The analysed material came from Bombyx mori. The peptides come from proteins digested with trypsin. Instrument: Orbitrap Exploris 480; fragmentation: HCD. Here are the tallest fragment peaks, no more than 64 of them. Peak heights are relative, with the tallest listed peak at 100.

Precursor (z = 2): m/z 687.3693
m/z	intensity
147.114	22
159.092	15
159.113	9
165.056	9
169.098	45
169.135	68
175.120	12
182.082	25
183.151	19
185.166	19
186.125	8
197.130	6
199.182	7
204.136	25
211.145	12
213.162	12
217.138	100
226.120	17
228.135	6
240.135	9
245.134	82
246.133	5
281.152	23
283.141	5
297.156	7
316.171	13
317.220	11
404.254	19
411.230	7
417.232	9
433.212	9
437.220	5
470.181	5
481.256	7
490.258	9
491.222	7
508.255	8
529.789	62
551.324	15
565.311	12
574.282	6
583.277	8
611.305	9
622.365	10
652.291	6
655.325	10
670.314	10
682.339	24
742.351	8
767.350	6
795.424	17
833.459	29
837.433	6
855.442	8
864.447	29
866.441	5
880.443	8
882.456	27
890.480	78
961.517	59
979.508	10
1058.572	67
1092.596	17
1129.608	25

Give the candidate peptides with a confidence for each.
1) LMAPAGPNAFSLGK (confidence 99%)

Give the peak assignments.
147.114 (y1); 204.136 (y2); 317.220 (y3); 404.254 (y4); 551.324 (y5); 622.365 (y6); 833.459 (y8); 417.232 (y8^2); 890.480 (y9); 961.517 (y10); 1058.572 (y11); 529.789 (y11^2); 1129.608 (y12); 565.311 (y12^2); 245.134 (b2); 316.171 (b3); 186.125 (y2-H2O); 217.138 (a2); 169.098 (internal-AP); 226.120 (internal-PAG); 240.135 (internal-APA); 283.141 (internal-PNA); 297.156 (internal-APAG); 437.220 (internal-PAGPN); 508.255 (internal-PAGPNA)

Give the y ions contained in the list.
y1, y2, y3, y4, y5, y6, y8, y9, y10, y11 and y12.

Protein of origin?
Transmembrane BAX inhibitor motif-containing protein 5 (693078, Q2F5I3), residues 56 to 69.

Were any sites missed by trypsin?
No.

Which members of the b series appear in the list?
b2 and b3.